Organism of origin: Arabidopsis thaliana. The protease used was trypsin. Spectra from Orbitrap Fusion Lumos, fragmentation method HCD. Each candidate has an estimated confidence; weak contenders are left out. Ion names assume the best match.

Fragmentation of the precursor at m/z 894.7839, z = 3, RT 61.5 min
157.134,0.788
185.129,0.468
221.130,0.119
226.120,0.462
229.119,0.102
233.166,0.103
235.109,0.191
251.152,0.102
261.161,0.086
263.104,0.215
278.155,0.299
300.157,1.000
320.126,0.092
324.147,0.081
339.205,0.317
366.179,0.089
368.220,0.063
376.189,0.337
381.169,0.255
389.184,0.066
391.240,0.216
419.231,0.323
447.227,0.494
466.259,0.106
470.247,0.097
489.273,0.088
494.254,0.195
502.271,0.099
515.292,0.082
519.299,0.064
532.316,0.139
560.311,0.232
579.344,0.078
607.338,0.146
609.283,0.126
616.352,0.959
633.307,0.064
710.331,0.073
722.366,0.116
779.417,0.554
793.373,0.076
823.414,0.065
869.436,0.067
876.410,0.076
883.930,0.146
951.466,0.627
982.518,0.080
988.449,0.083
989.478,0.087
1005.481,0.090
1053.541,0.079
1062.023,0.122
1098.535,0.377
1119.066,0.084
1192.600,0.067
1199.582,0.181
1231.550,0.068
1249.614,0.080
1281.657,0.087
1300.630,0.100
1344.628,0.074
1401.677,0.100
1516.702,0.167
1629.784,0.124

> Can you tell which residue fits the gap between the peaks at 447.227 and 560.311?
The gap is 113.084, which matches leucine or isoleucine (L/I), residue mass 113.084.

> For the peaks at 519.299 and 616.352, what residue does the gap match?
The spacing comes out at 97.053. That corresponds to proline (P), residue mass 97.053.

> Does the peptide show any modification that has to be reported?
No reportable modification.

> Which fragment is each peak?
278.155 y2 +MK, 391.240 y3 +I, 519.299 y4 +Q, 616.352 y5 +P, 779.417 y6 +Y, 951.466 y8 +GD, 1098.535 y9 +F, 1199.582 y10 +T, 1300.630 y11 +T, 1401.677 y12 +T, 1516.702 y13 +D, 1629.784 y14 +L, 883.930 y15^2 +H, 1005.481 y17^2 +GW, 1062.023 y18^2 +L, 1249.614 y21^2 +DFI, 185.129 b2 +AL, 300.157 b3 +D, 447.227 b4 +F, 560.311 b5 +I, 502.271 y4-17, 157.134 a2, 419.231 a4, 532.316 a5, 226.120 int. PQ, 229.119 int. LD, 233.166 int. FI-28, 235.109 int. DF-28, 251.152 int. HL, 261.161 int. FI, 263.104 int. DF, 320.126 int. FGD, 324.147 int. WH, 339.205 int. PQI, 366.179 int. HLD, 376.189 int. LDF, 381.169 int. GWH, 389.184 int. YPQ, 470.247 int. PQIM, 489.273 int. LDFI, 494.254 int. LGWH

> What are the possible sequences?
* ALDFILGWHLDTTTFGDYPQIMK (almost certain)

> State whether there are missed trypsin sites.
Missed cleavages: none.

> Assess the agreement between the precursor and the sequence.
From the calculated m/z, 894.7806, an error of +3.7 ppm follows.

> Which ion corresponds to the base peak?
The ion at m/z 300.157 is b3, corresponding to the first 3 residues (ALD), charge 1+.

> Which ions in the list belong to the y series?
y2, y3, y4, y5, y6, y8, y9, y10, y11, y12, y13, y14, y15, y17, y18 and y21.